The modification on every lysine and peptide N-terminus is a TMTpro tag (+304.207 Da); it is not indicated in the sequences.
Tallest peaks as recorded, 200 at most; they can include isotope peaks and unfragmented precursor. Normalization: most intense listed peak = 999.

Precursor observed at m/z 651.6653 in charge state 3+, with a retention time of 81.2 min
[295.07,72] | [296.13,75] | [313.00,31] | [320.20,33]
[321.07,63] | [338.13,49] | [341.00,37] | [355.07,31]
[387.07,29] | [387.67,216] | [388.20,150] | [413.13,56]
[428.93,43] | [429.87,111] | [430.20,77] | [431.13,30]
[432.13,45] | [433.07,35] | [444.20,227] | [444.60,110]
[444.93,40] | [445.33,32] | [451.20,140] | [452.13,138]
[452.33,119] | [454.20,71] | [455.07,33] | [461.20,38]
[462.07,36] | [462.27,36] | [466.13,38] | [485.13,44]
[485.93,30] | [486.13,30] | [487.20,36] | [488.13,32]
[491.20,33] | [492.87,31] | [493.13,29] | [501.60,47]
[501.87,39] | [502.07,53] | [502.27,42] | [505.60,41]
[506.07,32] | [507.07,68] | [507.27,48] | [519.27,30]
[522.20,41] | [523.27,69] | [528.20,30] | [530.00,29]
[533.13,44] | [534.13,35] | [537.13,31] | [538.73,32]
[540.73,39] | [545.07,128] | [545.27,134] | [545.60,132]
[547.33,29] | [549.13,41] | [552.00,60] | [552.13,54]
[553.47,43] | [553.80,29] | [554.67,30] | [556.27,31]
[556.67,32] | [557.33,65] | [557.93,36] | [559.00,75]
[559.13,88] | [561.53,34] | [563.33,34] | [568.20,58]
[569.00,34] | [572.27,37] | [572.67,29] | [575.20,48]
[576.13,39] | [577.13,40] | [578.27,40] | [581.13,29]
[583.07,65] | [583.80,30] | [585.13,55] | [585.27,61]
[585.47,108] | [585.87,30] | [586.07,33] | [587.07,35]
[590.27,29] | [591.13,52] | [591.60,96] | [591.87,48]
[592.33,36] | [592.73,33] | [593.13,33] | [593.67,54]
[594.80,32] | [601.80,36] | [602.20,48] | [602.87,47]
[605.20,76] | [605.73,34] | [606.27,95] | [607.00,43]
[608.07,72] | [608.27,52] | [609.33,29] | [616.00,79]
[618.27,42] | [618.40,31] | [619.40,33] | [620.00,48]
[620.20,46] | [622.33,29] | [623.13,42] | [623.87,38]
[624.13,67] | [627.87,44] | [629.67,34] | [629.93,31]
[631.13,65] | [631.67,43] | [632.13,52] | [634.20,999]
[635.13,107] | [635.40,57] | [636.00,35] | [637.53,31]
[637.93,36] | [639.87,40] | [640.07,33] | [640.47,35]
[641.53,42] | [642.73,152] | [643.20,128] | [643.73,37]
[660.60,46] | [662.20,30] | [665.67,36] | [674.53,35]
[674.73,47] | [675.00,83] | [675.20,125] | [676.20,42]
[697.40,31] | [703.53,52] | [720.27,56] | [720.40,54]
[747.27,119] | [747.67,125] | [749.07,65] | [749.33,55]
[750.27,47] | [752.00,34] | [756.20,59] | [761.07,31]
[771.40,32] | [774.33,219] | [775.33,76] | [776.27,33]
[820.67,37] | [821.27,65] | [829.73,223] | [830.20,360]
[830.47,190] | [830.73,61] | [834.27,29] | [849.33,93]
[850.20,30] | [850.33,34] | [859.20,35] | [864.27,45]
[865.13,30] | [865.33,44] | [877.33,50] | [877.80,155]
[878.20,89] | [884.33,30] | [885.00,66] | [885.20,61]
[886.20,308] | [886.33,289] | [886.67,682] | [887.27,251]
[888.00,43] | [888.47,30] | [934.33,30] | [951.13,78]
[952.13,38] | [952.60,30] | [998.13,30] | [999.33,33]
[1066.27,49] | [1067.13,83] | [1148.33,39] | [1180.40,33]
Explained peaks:
m/z 864.27: y7+
m/z 1066.27: y9+ +DS
m/z 675.20: b4+
m/z 774.33: b5+ +V
m/z 545.27: b8++ +LDS
m/z 830.20: b13++
m/z 886.67: b14++ +L
m/z 747.27: b12-H2O++
m/z 676.20: b4+ M+1
m/z 775.33: b5+ M+1
m/z 865.13: y7+ M+1
Proposed peptide: TTPAVLDSDGSYFLY
Chance of being right: 0.90
Mods: only the fixed ones | Chemical formula: C84[13C]7H134N16[15N]2O29 | Precursor error: +0.1 ppm | Cleavages seen: 6 of 14 | Termini: one end was not made by the enzyme

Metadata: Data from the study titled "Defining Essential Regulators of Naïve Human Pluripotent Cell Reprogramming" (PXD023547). Sample from Homo sapiens. Dual cross-linking (DSG, formaldehyde), feeder depletion, nuclear chromatin sonication, anti-PCGF3+5 immunoprecipitation, on-bead trypsin digestion, TMT 16-plex labelling (qPLEX-RIME), Orbitrap Fusion Lumos LC-MS/MS; processed in Proteome Discoverer. Recorded for this sample: material: pluripotent stem cell chromatin; extract: anti-PCGF3+5 chromatin immunoprecipitation (RIME). Proteolytic enzyme: trypsin. Run on Orbitrap Fusion Lumos, fragmented with CID. Fragments were measured at unit resolution, so match them within 0.5 m/z.